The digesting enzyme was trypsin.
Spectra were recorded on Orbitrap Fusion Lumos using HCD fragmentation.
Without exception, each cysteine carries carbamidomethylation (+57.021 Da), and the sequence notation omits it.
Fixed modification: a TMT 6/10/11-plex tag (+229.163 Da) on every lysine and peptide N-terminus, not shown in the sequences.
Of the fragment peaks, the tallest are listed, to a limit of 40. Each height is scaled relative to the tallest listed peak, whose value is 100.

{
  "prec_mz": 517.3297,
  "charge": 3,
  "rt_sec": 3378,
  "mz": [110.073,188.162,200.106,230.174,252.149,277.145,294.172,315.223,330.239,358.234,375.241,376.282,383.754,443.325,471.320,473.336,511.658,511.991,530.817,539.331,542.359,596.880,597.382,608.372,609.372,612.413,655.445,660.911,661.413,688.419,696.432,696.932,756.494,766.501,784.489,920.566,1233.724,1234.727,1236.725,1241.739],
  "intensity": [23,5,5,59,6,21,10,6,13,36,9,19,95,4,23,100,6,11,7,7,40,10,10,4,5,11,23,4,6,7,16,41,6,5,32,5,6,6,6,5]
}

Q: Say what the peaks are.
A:
  376.282 y1
  473.336 y2
  315.223 y3²⁺
  766.501 y4
  383.754 y4²⁺
  596.880 y8²⁺
  358.234 b1
  471.320 b2
  542.359 b3
  655.445 b4
  784.489 b5
  539.331 b7²⁺
  612.413 y3-NH3
  375.241 y4-NH3²⁺
  530.817 b7-NH3²⁺
  330.239 a1
  443.325 a2
  756.494 a5
  511.658 parent-NH3³⁺
  294.172 internal HR
  110.073 imm(H)
  230.174 cleaved tag
  511.991 parent-NH3³⁺ 13C
  597.382 y8²⁺ 13C

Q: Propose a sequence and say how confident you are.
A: QLALEHRPK
Match probability: 0.99

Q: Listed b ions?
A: b1, b2, b3, b4, b5 and b7.